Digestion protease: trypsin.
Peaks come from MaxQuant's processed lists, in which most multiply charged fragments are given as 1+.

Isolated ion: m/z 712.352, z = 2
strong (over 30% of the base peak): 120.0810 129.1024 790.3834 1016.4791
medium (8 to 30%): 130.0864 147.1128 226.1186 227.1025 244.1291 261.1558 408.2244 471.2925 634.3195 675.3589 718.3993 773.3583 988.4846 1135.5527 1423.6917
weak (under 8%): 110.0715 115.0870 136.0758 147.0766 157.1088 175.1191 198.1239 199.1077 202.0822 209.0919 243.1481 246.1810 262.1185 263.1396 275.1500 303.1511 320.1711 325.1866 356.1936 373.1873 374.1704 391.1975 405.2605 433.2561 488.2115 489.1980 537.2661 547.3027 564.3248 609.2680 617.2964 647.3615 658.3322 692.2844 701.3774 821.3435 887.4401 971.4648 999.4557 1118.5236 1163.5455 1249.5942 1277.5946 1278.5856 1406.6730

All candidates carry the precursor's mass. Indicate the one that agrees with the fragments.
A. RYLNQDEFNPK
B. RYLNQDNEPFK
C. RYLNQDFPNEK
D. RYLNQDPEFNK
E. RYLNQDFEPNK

RYLNQDPEFNK, option D. How many b and y ions match? 8 for A, 8 for B, 8 for C, 14 for D and 10 for E.

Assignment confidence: confident
Ions assigned:
* 120.0810 = F immonium
* 129.1024 = y1-H2O+
* 130.0864 = y1-NH3+
* 136.0758 = Y immonium
* 147.1128 = y1+
* 199.1077 = int. PE-CO
* 209.0919 = int. PE-H2O
* 227.1025 = int. PE
* 244.1291 = y2-NH3+
* 261.1558 = y2+
* 262.1185 = int. FN
* 320.1711 = b2+
* 356.1936 = int. LNQ
* 374.1704 = int. PEF
* 391.1975 = y3-NH3+
* 405.2605 = a3+
* 408.2244 = y3+
* 433.2561 = b3+
* 488.2115 = int. PEFN
* 489.1980 = int. DPEF
* 537.2661 = y4+
* 547.3027 = b4+
* 617.2964 = y5-NH3+
* 634.3195 = y5+
* 647.3615 = a5+
* 658.3322 = b5-NH3+
* 675.3589 = b5+
* 773.3583 = b6-NH3+
* 790.3834 = b6+
* 887.4401 = b7+
* 988.4846 = a8+
* 999.4557 = b8-NH3+
* 1016.4791 = b8+
* 1135.5527 = a9+
* 1163.5455 = b9+
* 1249.5942 = y10-H2O+
* 1277.5946 = b10+
* 1423.6917 = precursor+